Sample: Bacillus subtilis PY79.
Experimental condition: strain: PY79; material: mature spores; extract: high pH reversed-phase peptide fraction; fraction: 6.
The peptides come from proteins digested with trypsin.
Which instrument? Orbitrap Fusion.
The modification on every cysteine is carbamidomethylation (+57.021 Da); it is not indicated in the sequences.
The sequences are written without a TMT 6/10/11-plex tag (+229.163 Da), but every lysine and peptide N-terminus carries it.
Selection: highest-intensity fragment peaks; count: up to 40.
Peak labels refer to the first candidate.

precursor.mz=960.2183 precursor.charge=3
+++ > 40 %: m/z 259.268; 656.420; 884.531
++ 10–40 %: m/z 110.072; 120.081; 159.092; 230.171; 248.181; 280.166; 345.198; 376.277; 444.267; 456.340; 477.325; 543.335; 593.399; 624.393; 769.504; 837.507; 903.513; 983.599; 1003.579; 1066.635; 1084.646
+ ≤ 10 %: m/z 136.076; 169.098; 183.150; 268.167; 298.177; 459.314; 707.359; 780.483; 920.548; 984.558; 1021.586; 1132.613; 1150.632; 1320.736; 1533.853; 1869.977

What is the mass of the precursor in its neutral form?
2877.633 Da; that is (m/z − 1.00728) times 3.

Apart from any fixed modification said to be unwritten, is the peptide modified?
Yes, oxidation on M17.

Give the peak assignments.
y(1) 376.277 | y(2) 477.325 | y(3) 624.393 | y(5) 780.483 | y(6) 837.507 | b(1) 345.198 | b(2) 444.267 | b(3) 543.335 | b(4) 656.420 | b(5) 769.504 | b(6) 884.531 | b(7) 983.599 | b(8) 1084.646 | y(2)-H2O 459.314 | y(7)-CH4SO 920.548 | y(8)-CH4SO 1021.586 | y(9)-CH4SO 1150.632 | y(11)-CH4SO 1320.736 | b(8)-H2O 1066.635 | internal-VTP-H2O 280.166 | internal-VTP 298.177 | imm F 120.081 | cleaved tag 230.171

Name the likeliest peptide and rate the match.
DVVLLDVTPLSLGIETM[+15.9949]GGVFTK - high